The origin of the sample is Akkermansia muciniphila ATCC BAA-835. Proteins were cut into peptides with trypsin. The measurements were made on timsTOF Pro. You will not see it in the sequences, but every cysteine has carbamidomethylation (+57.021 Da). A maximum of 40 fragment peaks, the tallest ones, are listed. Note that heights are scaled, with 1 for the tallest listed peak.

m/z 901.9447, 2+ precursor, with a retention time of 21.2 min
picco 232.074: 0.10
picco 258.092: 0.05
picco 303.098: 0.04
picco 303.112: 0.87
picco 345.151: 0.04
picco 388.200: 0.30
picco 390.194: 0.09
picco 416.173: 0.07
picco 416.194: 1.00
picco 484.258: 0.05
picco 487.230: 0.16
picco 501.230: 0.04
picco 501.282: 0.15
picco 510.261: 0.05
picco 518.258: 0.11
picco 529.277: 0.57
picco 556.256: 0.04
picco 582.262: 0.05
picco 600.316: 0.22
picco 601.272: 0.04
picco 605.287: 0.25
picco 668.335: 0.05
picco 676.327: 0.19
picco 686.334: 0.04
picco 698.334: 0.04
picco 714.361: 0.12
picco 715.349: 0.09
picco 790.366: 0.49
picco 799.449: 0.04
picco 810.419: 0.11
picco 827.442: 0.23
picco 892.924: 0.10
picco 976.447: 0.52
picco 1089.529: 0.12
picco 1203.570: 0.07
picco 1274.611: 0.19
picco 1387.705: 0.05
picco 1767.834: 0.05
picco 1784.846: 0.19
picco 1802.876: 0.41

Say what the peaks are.
390.194 y(3)
518.258 y(4)
605.287 y(5)
676.327 y(6)
790.366 y(7)
976.447 y(8)
1089.529 y(9)
1203.570 y(10)
1274.611 y(11)
1387.705 y(12)
232.074 b(2)
303.112 b(3)
416.194 b(4)
529.277 b(5)
600.316 b(6)
714.361 b(7)
827.442 b(8)
501.230 y(4)-17
810.419 b(8)-17
388.200 a(4)
501.282 a(5)
799.449 a(8)
1802.876 parent

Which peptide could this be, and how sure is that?
CAAIIANLWNASQNEK, almost certain

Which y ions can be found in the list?
y3, y4, y5, y6, y7, y8, y9, y10, y11 and y12.

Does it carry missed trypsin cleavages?
Count: 0.

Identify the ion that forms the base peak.
The ion b(4) accounts for m/z 416.194: the first 4 residues (CAAI), charge 1+.

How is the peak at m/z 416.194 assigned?
m/z 416.194 is due to b(4), that is, the first 4 residues (CAAI), charge 1+.